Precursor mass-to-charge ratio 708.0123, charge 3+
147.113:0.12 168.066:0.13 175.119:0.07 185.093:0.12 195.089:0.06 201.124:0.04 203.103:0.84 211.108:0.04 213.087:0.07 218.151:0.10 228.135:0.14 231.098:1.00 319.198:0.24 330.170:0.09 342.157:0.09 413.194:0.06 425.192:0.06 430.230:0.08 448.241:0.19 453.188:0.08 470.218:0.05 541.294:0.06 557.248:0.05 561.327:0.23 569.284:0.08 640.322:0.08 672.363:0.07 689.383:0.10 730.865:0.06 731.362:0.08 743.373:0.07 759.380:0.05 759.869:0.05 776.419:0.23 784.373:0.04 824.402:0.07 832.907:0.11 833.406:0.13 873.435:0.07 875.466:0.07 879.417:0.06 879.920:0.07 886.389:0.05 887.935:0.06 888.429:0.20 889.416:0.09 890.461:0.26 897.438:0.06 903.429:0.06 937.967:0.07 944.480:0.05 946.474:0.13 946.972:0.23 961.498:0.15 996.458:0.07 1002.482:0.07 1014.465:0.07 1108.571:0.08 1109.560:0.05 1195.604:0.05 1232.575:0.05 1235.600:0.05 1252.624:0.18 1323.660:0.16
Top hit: TEVQFGHAGSFANSQLETAK
ID confidence: secure, 99%
Close rivals: none found
PTMs: none
Error: +1.1 ppm
Matched intensity: 82%
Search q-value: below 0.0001
Protein match: Large ribosomal subunit protein uL30m (FUG_LOCUS356002, A0A2H3FLR4)
Residues: 295-314
Peak assignments: 147.11 = y1, 195.09 = int GH, 201.12 = y2-NH3, 203.10 = a2, 213.09 = b2-H2O, 218.15 = y2, 228.14 = int VQ, 231.10 = b2, 319.20 = y3, 330.17 = b3, 342.16 = int FGH, 413.19 = int FGHA, 430.23 = y4-H2O, 448.24 = y4, 470.22 = int QFGH, 561.33 = y5, 672.36 = y6-NH3, 689.38 = y6, 730.87 = y14++, 731.36 = y14++ M+1, 759.38 = y15++, 776.42 = y7, 824.40 = y16-NH3++, 832.91 = y16++, 833.41 = y16++ M+1, 873.44 = y8-NH3, 887.94 = y17-H2O++, 888.43 = y17-NH3++, 890.46 = y8, 937.97 = y18-NH3++, 944.48 = y9-NH3, 946.47 = y18++, 946.97 = y18++ M+1, 961.50 = y9, 996.46 = b10-H2O, 1002.48 = y19-NH3++, 1014.47 = b10, 1108.57 = y10, 1195.60 = y11, 1232.58 = b12, 1235.60 = y12-NH3, 1252.62 = y12, 1323.66 = y13

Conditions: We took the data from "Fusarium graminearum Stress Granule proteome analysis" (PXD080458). The biological source of the sample is Fusarium graminearum. Conditions of this sample: extract: stress granule-enriched fraction. Protease for the digest: trypsin. Spectra from Q Exactive.